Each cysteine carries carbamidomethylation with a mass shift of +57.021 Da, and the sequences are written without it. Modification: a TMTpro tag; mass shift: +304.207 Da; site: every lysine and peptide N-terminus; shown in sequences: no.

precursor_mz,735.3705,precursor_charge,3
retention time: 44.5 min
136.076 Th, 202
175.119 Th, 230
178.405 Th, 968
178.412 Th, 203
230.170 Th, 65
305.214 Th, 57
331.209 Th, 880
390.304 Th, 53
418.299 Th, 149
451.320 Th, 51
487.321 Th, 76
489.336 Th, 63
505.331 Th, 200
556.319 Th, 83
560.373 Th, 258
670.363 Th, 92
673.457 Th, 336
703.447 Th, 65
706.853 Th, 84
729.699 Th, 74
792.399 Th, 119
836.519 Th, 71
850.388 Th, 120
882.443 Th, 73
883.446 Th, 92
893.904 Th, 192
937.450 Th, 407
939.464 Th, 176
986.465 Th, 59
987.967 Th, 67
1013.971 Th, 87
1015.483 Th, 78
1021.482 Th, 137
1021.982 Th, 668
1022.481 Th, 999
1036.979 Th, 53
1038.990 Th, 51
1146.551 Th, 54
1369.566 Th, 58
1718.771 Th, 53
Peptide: LSPPYSSPQEFAQDVGR with a sodium ion in place of a proton (+21.982 Da) (unlocalised), probability 0.40; or something unlisted, probability 0.60
Observed mass: 2203.090 Da
Peaks accounted for: {"136.076": "Imm-Y", "175.119": "y1", "305.214": "intact tag", "331.209": "y3", "390.304": "a1", "418.299": "b1", "487.321": "b2-H2O", "505.331": "b2", "729.699": "parent-NH3 3+", "792.399": "y7", "850.388": "y15 2+", "893.904": "y16 2+"}

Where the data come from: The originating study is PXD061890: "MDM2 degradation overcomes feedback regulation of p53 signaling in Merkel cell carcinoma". The sample originates from Homo sapiens. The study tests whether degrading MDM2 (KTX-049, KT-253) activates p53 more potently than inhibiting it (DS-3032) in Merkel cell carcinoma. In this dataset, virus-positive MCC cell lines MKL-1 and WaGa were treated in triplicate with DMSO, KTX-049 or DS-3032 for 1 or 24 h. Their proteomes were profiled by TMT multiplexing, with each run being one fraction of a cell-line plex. Digest: trypsin. Fragmentation: HCD; instrument: Orbitrap Fusion Lumos.